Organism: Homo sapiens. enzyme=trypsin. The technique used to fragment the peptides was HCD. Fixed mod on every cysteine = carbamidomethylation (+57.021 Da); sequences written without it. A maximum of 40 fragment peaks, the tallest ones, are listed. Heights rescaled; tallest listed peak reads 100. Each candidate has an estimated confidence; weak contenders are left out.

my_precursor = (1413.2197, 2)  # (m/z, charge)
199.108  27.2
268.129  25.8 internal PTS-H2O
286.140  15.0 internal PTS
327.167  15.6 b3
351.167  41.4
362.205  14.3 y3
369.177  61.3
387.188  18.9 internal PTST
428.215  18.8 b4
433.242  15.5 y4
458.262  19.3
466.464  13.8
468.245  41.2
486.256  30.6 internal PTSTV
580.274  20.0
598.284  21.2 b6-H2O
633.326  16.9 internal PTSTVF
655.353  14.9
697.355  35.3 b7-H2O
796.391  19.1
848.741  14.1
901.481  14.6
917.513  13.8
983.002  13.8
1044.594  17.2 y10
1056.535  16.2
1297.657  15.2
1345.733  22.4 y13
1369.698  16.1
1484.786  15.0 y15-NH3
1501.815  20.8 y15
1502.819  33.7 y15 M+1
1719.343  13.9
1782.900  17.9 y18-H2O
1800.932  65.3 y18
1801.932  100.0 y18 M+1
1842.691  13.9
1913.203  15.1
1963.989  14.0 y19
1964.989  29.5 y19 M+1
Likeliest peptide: (carb)-SVPTSTVFYPSDGVATEKAVELAANTK (confidence 90%)
Modifications: carbamylation on the N-terminus; Elemental formula: C124H197N31O44; Theoretical neutral mass: 2824.4131 Da; Mass error: +4.2 ppm; Intensity explained: 58%; Bond coverage: 9 of 26